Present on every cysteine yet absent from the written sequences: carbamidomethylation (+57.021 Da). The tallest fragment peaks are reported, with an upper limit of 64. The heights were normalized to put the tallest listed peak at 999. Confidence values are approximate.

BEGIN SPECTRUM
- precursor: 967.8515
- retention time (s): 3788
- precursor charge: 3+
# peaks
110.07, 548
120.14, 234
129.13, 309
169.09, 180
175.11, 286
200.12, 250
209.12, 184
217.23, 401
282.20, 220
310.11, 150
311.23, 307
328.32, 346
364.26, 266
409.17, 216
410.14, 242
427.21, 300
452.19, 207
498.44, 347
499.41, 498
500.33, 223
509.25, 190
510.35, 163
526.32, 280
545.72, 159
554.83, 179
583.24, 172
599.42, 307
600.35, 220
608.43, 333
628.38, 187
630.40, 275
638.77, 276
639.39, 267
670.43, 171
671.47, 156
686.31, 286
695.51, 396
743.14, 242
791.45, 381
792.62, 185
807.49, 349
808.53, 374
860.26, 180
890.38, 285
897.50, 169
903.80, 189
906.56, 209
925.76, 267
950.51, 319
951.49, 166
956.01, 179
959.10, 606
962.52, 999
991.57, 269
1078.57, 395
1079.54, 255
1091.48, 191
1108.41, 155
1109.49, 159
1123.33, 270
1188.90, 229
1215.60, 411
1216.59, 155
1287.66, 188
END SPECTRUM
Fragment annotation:
499.41 → y4
628.38 → y5
791.45 → y6
890.38 → y7
991.57 → y8
1078.57 → y9
1215.60 → y10
608.43 → y10^2
897.50 → y16^2
1123.33 → y20^2
1188.90 → y21^2
1287.66 → y23^2
200.12 → b2
427.21 → b4
526.32 → b5
1108.41 → b10
554.83 → b10^2
638.77 → b12^2
695.51 → b13^2
808.53 → b15^2
956.01 → b18^2
129.13 → y1-H2O
310.11 → b3-H2O
409.17 → b4-H2O
410.14 → b4-NH3
509.25 → b5-NH3
1091.48 → b10-NH3
686.31 → b13-H2O^2
110.07 → H immonium
500.33 → y4 isotope
792.62 → y6 isotope
1079.54 → y9 isotope
1216.59 → y10 isotope
Hits:
1. QAQVVMHDQAPALIIAHSTVYEPVRK 0.99
Cleavages seen: 16 of 25
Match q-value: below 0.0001
Order taken from the database: Q1-A2, H7-A10, P11-A12, P23-K26

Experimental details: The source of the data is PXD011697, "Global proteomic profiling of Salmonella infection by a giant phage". organism=Salmonella phage SPN3US. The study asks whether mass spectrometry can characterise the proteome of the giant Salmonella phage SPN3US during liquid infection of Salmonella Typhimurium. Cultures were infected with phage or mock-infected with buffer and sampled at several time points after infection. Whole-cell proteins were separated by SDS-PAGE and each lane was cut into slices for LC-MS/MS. Recorded for this sample: material: cells; medium: M9CA medium with glucose. Protease for the digest: trypsin. Instrument = Orbitrap Fusion Lumos. Expect fragment mass errors of up to 0.5 m/z.